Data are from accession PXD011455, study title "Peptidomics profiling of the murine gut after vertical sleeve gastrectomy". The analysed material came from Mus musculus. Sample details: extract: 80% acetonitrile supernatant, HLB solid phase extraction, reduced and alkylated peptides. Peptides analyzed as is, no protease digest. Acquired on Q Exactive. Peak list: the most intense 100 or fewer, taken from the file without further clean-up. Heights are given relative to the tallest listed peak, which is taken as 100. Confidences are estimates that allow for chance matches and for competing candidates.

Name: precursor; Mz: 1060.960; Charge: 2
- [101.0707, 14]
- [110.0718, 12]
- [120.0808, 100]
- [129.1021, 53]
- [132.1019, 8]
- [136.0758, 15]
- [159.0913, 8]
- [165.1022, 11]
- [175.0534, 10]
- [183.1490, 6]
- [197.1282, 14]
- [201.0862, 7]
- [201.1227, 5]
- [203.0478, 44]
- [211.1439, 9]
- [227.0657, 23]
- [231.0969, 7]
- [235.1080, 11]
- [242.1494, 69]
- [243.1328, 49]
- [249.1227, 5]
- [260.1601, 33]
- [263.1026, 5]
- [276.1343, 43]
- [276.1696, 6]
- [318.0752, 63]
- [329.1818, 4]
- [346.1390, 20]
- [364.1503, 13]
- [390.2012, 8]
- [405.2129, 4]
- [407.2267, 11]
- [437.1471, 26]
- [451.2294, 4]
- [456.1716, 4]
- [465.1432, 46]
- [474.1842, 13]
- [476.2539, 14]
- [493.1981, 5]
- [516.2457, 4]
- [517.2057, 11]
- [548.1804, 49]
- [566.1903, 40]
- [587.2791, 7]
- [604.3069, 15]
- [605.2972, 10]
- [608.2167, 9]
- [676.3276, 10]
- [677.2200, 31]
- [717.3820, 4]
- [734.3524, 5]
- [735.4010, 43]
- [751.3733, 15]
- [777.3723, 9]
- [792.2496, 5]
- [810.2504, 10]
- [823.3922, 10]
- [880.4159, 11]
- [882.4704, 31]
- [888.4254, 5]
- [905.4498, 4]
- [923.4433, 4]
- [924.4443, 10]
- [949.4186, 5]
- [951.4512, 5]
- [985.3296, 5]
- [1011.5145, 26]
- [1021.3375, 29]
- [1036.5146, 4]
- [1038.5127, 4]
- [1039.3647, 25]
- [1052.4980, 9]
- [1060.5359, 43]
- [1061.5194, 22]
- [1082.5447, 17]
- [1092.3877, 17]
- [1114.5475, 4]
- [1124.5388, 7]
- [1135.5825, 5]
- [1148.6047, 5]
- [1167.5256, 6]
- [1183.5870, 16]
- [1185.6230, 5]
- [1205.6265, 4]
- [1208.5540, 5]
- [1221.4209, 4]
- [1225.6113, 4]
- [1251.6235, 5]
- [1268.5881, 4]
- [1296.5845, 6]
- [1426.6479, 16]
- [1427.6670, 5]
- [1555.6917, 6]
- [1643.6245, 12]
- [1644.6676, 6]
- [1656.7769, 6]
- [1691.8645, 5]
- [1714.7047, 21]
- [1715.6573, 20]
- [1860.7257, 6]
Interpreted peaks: imm. Q (101.0707) | imm. F (120.0808) | y1 (132.1019) | a1 (175.0534) | internal AE (201.0862) | b1 (203.0478) | internal TE (231.0969) | internal DF-CO (235.1080) | y2-H2O (242.1494) | y2-NH3 (243.1328) | internal FT (249.1227) | y2 (260.1601) | internal DF (263.1026) | internal FQ (276.1343) | internal FK (276.1696) | b2 (318.0752) | internal KEA (329.1818) | internal DFT-H2O (346.1390) | internal DFT (364.1503) | y3-NH3 (390.2012) | internal EFK (405.2129) | y3 (407.2267) | a3 (437.1471) | b3 (465.1432) | internal TEDQ (474.1842) | b4-H2O (548.1804) | b4 (566.1903) | b5-H2O (677.2200) | y6-H2O (717.3820) | y6 (735.4010) | b6-H2O (792.2496) | b6 (810.2504) | y7 (882.4704) | y8 (1011.5145) | b8 (1039.3647) | y9 (1082.5447) | b9-H2O (1092.3877) | y10 (1183.5870) | b10-H2O (1221.4209) | y14 (1656.7769) | b14 (1714.7047)
Proposed sequence: [+42.0106]-C[+57.0215]DFTEDQTAEFKEAFQL (confidence 99%)
Theoretical neutral mass: 2119.9045 Da
Organism: Mus musculus
Order not shown by the fragments: E5-D6, K12-A14